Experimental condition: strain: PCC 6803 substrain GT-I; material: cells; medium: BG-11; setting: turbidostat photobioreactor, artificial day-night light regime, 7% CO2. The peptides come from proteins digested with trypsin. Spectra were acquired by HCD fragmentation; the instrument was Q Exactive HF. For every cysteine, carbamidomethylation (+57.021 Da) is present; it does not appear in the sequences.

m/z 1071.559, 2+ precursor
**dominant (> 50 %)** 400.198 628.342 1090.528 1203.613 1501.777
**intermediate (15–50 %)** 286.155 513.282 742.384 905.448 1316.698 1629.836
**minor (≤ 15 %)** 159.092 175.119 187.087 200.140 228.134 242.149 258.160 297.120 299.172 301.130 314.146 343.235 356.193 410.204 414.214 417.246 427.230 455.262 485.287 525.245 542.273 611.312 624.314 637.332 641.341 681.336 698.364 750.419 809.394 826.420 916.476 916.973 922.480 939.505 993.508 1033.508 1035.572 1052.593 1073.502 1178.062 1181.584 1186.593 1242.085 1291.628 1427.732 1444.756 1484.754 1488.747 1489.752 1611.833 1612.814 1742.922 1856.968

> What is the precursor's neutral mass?
2141.103 Da, the result of (m/z minus 1.00728) times 2.

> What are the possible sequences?
VWNLQGQLLGQYNPNLER
Certainty: 0.99
Other possibilities: n/a

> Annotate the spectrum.
* 175.119 = y1
* 417.246 = y3
* 628.342 = y5
* 742.384 = y6
* 905.448 = y7
* 1033.508 = y8
* 1090.528 = y9
* 1203.613 = y10
* 1316.698 = y11
* 1444.756 = y12
* 1501.777 = y13
* 1629.836 = y14
* 1742.922 = y15
* 1856.968 = y16
* 286.155 = b2
* 400.198 = b3
* 513.282 = b4
* 641.341 = b5
* 698.364 = b6
* 826.420 = b7
* 939.505 = b8
* 1052.593 = b9
* 1611.833 = b14
* 611.312 = y5-NH3
* 1073.502 = y9-NH3
* 1186.593 = y10-NH3
* 1427.732 = y12-NH3
* 1484.754 = y13-NH3
* 1612.814 = y14-NH3
* 624.314 = b5-NH3
* 681.336 = b6-NH3
* 809.394 = b7-NH3
* 922.480 = b8-NH3
* 1035.572 = b9-NH3
* 258.160 = a2
* 485.287 = a4
* 200.140 = internal NL-CO
* 228.134 = internal NL
* 242.149 = internal LQ
* 299.172 = internal LQG
* 301.130 = internal WN
* 314.146 = internal QGQ
* 356.193 = internal NLQ
* 414.214 = internal WNL
* 427.230 = internal LQGQ
* 542.273 = internal WNLQ
* 159.092 = W immonium

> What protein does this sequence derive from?
Uncharacterized WD repeat-containing protein slr1410 (slr1410, P73595), residues 289 to 306.

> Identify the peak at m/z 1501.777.
It is y13 at m/z 1501.777: the last 13 residues (GQLLGQYNPNLER), charge 1+.

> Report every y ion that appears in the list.
y1, y3, y5, y6, y7, y8, y9, y10, y11, y12, y13, y14, y15 and y16.

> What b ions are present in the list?
b2, b3, b4, b5, b6, b7, b8, b9 and b14.